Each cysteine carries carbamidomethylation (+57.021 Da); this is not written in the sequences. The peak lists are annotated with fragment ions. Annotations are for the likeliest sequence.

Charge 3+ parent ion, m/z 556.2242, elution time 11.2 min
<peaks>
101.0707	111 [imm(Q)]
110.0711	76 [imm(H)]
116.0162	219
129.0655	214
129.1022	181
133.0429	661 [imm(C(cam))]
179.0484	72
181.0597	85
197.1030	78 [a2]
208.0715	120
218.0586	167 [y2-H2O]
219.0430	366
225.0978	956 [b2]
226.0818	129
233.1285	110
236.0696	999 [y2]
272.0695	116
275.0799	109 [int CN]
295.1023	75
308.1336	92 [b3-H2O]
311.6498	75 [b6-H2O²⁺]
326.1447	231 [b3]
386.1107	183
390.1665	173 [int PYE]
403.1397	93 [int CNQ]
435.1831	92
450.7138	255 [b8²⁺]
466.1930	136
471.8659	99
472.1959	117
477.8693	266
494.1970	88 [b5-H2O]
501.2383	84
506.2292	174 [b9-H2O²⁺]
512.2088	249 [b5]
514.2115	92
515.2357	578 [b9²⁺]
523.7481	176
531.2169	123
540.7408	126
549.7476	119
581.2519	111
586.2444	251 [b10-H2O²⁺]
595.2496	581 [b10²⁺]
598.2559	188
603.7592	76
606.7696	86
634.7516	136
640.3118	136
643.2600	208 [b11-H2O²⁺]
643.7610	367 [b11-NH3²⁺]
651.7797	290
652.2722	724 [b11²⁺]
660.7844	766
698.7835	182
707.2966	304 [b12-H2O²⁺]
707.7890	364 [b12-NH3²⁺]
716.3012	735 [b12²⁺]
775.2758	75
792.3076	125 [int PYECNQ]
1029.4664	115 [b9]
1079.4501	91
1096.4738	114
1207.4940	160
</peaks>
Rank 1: SHTGEKPYECNQCG
Estimated confidence: almost certain, 99%
Competing matches: none close
Elemental formula: C66H99N21O26S2
Error: -0.2 ppm
Intensity explained: 61%
Neutral mass: 1665.651 Da
Termini: one end was not made by the enzyme

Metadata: Synthetic tryptic peptides representing human proteins were made in pools of about 1,000 peptides and measured by LC-MS/MS. Runs differ by peptide pool and by fragmentation method (HCD, CID, ETD, EThCD), to build a spectral library for deep-learning spectrum prediction. Sample details: run type: standard; material: synthetic tryptic peptide pool. Fragmentation was carried out by HCD, with Orbitrap Fusion ETD as the instrument. No biological sample was used; the peptides were synthesised.